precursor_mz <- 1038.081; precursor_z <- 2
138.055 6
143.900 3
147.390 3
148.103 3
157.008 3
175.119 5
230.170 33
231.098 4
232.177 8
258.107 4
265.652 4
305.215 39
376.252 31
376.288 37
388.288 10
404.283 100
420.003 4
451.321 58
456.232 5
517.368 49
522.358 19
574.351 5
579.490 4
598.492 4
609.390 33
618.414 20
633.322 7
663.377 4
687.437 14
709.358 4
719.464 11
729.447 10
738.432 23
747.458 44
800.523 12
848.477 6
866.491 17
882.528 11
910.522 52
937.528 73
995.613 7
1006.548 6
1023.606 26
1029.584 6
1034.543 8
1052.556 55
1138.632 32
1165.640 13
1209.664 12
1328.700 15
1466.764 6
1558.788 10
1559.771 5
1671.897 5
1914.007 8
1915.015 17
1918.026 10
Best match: [TMTpro]-VITEYLN[Deamidated]AQESAK[TMTpro] (confidence 0.99)
Formula: C80[13C]14H153N17[15N]4O30 | Intensity explained: 78% | Bonds covered: 12 of 12 | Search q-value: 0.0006 | Measured neutral mass: 2074.147 Da | Residues the ladder does not order: none
Marked peaks:
ion	m/z
b(1)+	404.283
y(6)+	937.528
y(1)+	451.321
y(7)+	1052.556
b(5)+	910.522
b(2)+	517.368
b(4)+	747.458
intact tag	305.215
a(1)+	376.288
y(3)+	609.390
b(7)+	1138.632
b(6)+	1023.606
y(4)+	738.432
b(3)+	618.414
y(2)+	522.358
y(5)+	866.491
y(9)+	1328.700
y(8)+	1165.640
b(8)+	1209.664
a(4)+	719.464
a(5)+	882.528
b(4)-H2O+	729.447
y(11)+	1558.788
y(7)-H2O+	1034.543
a(6)+	995.613
y(5)-H2O+	848.477
b(10)+	1466.764
int(TE)	231.098
int(QE)	258.107

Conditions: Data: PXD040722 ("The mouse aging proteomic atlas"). The biological source of the sample is Mus musculus. Recorded for this sample: strain: C57BL/6J; genotype: wild type; mixed in run: ages 6, 15, 24 and 30 months. Protein cleavage by trypsin. Spectra from Orbitrap Fusion Lumos.